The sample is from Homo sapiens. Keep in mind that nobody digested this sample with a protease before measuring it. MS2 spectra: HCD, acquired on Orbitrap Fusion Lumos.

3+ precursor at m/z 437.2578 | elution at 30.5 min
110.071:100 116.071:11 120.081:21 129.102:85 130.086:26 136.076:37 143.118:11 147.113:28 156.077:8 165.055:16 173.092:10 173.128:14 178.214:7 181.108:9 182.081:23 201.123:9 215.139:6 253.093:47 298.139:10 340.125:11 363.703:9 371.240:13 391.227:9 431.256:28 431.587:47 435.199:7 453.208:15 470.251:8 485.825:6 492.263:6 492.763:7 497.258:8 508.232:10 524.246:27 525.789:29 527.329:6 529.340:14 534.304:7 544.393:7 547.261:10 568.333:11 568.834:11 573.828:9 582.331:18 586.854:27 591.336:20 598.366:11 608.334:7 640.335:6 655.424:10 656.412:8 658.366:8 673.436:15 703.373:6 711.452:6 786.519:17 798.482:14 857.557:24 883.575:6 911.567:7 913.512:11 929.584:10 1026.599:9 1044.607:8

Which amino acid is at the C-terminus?
That is lysine (K).

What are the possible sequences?
#1 HDSLAIERKIK	confident, 99%

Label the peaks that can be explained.
immonium H	110.07
y1-H2O	129.10
precursor-NH3+++	431.59
b2	253.09
b9++	525.79
y1	147.11
precursor-H2O+++	431.26
b5	524.25
y10++	586.85
y1-NH3	130.09
y7	857.56
b10++	582.33
y6	786.52
y5	673.44
b4	453.21
int. SL-CO	173.13
y9++	529.34
b3	340.13
y5-H2O	655.42
int. SL	201.12
y5-NH3	656.41
y4	544.39
b4-H2O	435.20
int. IERK	527.33
y8++	485.83

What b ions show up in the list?
b2, b3, b4, b5, b9 and b10.

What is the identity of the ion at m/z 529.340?
mz=529.340; ion=y9++; description=the last 9 residues (SLAIERKIK), charge 2+